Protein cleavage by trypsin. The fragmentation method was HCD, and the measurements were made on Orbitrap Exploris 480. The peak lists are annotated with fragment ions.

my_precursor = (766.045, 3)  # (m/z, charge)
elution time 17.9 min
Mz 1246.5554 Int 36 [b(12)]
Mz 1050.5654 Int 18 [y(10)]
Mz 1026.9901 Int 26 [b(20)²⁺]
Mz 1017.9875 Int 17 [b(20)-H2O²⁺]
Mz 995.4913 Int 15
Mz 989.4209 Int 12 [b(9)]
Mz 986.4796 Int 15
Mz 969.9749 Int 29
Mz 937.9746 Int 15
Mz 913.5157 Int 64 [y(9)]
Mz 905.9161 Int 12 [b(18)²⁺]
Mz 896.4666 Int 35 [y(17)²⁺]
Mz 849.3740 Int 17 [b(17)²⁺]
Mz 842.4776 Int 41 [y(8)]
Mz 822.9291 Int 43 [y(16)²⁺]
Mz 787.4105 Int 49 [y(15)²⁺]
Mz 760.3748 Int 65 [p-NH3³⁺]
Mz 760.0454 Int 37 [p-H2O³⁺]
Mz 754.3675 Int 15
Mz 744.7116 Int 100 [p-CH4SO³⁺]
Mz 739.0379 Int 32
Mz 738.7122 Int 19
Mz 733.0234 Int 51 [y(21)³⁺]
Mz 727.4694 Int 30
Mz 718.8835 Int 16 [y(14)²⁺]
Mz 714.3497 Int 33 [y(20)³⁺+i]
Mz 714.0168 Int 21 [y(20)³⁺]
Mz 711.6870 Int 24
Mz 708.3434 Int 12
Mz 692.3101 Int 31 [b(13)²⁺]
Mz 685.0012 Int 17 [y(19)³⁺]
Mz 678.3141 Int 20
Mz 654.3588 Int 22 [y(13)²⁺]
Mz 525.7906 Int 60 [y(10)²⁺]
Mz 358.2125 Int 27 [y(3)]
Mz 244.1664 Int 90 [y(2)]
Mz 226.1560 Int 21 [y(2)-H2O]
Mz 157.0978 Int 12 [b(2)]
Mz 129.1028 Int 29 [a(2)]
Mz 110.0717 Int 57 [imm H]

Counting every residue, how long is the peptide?
22 residues in total.

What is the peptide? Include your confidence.
#1 VGSNM(+15.99)FAHESGIHADGALKNPK: 0.99